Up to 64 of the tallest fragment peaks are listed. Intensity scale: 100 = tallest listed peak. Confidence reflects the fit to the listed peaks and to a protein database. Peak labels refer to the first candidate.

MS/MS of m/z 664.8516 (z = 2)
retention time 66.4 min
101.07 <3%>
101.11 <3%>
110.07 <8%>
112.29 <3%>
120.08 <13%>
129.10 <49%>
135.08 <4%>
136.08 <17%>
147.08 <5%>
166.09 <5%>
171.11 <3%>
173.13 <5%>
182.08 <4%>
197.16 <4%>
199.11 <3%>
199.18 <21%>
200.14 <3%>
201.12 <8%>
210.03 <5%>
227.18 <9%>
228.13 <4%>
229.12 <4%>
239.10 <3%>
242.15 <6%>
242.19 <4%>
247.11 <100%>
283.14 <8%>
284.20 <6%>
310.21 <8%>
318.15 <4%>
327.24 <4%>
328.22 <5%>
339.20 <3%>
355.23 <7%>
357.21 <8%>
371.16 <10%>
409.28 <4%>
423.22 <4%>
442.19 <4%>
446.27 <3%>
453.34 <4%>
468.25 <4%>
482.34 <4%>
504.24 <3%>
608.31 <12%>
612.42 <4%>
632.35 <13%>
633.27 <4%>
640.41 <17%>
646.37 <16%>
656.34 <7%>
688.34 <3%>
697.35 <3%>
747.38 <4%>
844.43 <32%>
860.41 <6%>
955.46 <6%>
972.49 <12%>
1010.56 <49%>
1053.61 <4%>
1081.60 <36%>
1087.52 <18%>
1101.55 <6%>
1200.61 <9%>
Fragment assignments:
  446.27 y4
  632.35 y5 +W
  747.38 y6 +D
  844.43 y7 +P
  972.49 y8 +Q
  1087.52 y9 +D
  1200.61 y10 +L
  242.19 b2 +KL
  357.21 b3 +D
  697.35 b6 +QPD
  955.46 y8-NH3
  339.20 b3-H2O
  468.25 b4-NH3
  101.11 a1
  656.34 parent-NH3²⁺
  101.07 imm Q
Hits:
#1 KLDQPDWTGRL | very high
Modifications: none
Calculated mass: 1327.6884 Da
Intensity explained: 20%
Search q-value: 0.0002
Species: Homo sapiens
Measured neutral mass: 1327.689 Da
Order not fixed by the main ion series: T8-L11

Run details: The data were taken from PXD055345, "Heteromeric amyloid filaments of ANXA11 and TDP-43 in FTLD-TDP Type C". Source species: Homo sapiens. Experimental condition: material: prefrontal cortex, sarkosyl-insoluble filament extract; clinical group: FTLD-TDP type C; extract: sarkosyl-insoluble, chymotrypsin digest; fraction: 3. The enzyme used for digestion was chymotrypsin. The instrument was Q Exactive Plus, and the fragmentation method was HCD.